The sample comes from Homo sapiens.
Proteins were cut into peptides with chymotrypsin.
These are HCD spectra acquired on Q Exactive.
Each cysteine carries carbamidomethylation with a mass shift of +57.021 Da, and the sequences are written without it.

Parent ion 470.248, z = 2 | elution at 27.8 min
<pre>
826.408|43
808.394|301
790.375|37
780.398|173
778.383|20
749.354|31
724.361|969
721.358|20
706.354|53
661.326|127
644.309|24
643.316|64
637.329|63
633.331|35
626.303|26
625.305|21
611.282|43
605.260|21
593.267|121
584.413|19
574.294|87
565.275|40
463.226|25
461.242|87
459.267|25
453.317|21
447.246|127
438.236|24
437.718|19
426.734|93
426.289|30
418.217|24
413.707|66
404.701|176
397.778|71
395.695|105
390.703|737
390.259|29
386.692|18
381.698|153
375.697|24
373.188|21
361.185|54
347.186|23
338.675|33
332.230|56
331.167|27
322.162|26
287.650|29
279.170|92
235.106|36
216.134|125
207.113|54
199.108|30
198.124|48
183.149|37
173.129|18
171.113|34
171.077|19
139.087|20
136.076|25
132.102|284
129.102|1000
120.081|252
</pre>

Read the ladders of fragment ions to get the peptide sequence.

At charge 2+, a precursor m/z of 470.248 gives a neutral mass of 938.481 Da.

Reading from the C-terminal end, the y series starts at water plus a proton (19.018):
y1 132.102: +113.084 = L/I
y2 279.170: +147.068 = F
y? 637.329: +358.159 = a gap of unknown composition
y? 724.361: +87.032 = S
Subtract the last y ion from the whole peptide (MH+): 215.13 = a gap that could be K + S

b ladder, read from the N-terminal end, beginning with a proton (1.007):
b2 216.134: +215.127 = a gap that could be K + S
b4 459.267: +243.133 = a gap that could be D + K, or R + S
b5 574.294: +115.027 = D
b6 661.326: +87.032 = S
b7 808.394: +147.068 = F
The whole peptide (MH+ - H2O) lies 113.08 above the last b ion, matching L/I

From b 459.267, y 637.329 and the neutral mass: 156.10 = R

These singly charged ions give only part of the sequence: <gap 215.127>SRDSFL. I and L are not distinguished.

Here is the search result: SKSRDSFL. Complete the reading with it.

215.127 Da is SK, whose residues add up to 215.127.
The peptide's calculated mass is 938.482 Da.

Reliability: 99%
Assigned peaks: immonium F = 120.081, y1 = 132.102, b2-H2O = 198.124, b2-NH3 = 199.108, internal SF-CO = 207.113, b2 = 216.134, internal SF = 235.106, y2 = 279.170, b5^2+ = 287.650, b6-H2O^2+ = 322.162, b6^2+ = 331.167, b7-H2O^2+ = 395.695, b7^2+ = 404.701, y7-NH3^2+ = 418.217, y7^2+ = 426.734, b4 = 459.267, precursor-H2O^2+ = 461.242, b5 = 574.294, a6 = 633.331, y5 = 637.329, b6-H2O = 643.316, b6 = 661.326, y6-H2O = 706.354, y6 = 724.361, a7 = 780.398, b7 = 808.394